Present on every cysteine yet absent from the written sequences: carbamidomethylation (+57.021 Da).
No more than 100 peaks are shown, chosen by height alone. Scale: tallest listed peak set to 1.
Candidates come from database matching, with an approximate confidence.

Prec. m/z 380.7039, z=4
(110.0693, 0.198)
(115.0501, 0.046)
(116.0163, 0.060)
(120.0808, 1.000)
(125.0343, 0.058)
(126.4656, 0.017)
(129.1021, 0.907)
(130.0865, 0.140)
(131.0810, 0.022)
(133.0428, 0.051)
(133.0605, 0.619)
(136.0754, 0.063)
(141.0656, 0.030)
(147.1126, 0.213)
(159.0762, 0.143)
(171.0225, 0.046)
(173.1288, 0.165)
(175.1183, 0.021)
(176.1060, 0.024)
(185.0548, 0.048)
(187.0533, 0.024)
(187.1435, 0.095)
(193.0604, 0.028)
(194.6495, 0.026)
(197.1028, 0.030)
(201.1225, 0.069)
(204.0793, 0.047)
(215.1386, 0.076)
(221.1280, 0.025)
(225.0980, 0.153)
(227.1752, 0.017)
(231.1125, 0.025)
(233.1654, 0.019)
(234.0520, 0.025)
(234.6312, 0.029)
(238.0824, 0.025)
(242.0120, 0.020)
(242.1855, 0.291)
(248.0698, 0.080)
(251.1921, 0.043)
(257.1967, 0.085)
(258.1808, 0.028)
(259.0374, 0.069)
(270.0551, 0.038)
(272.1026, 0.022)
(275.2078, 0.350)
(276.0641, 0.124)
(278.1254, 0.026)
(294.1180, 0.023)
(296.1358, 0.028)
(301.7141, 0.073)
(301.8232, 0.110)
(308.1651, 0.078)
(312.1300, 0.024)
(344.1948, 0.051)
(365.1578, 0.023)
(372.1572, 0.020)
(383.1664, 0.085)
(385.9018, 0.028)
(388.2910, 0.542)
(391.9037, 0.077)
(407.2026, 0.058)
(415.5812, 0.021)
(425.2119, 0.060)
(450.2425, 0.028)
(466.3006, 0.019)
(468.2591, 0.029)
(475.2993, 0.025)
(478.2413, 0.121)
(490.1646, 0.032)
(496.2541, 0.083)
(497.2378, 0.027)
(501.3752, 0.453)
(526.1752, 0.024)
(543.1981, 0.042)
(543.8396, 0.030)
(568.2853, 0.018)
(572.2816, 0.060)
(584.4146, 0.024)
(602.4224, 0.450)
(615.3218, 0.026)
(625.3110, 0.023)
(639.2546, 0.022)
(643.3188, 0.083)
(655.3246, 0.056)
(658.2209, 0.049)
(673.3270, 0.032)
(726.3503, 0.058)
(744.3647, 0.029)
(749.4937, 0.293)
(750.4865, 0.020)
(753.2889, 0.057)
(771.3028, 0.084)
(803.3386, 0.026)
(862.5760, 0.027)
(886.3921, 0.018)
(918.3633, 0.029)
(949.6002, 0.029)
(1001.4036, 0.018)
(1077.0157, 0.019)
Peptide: DCASHSLFTLLKK
Est. probability: 99%
Molecular formula: C67H110N18O20S | Theoretical neutral mass: 1518.7864 Da | Intensity explained: 72% | Bonds covered: 11 of 12 | From protein: Clustered mitochondria protein homolog (CLU1, A0A8S8ZTN5) | Taxon: Sordaria macrospora | Measured neutral mass: 1518.786 Da
Explained peaks: 110.0693 (immonium H); 120.0808 (immonium F); 129.1021 (y1-H2O); 130.0865 (y1-NH3); 131.0810 (int(AS-CO)); 133.0428 (immonium C(cam)); 141.0656 (int(AS-H2O)); 147.1126 (y1); 159.0762 (int(AS)); 173.1288 (int(SL-CO)); 187.1435 (int(TL-CO)); 194.6495 (y3(2+)); 197.1028 (int(SH-CO)); 201.1225 (int(SL)); 215.1386 (int(TL)); 225.0980 (int(SH)); 227.1752 (int(LL)); 242.1855 (int(LK)); 248.0698 (a2); 251.1921 (y4(2+)); 257.1967 (y2-H2O); 258.1808 (y2-NH3); 275.2078 (y2); 276.0641 (b2); 278.1254 (int(ASH-H2O)); 294.1180 (int(SHS-H2O)); 296.1358 (int(ASH)); 301.7141 (y5(2+)); 312.1300 (int(SHS)); 383.1664 (int(ASHS)); 388.2910 (y3); 391.9037 (y10(3+)); 415.5812 (y11(3+)); 425.2119 (int(SHSL)); 466.3006 (y8-H2O(2+)); 475.2993 (y8(2+)); 501.3752 (y4); 543.8396 (y9(2+)); 584.4146 (y5-H2O); 602.4224 (y5); 658.2209 (b6); 749.4937 (y6); 753.2889 (b7-H2O); 771.3028 (b7); 862.5760 (y7); 918.3633 (b8); 949.6002 (y8); 1001.4036 (b9-H2O)

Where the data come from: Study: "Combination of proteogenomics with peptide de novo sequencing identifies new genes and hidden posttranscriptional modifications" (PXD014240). Sample: Sordaria macrospora. Experimental condition: strain: R19027 (wild type); genotype: wild type; genome: PRJNA391581; material: mycelium; time: 7 days; medium: BMM liquid medium; method: trypsin digestion, pH 8. Digestion protease: trypsin.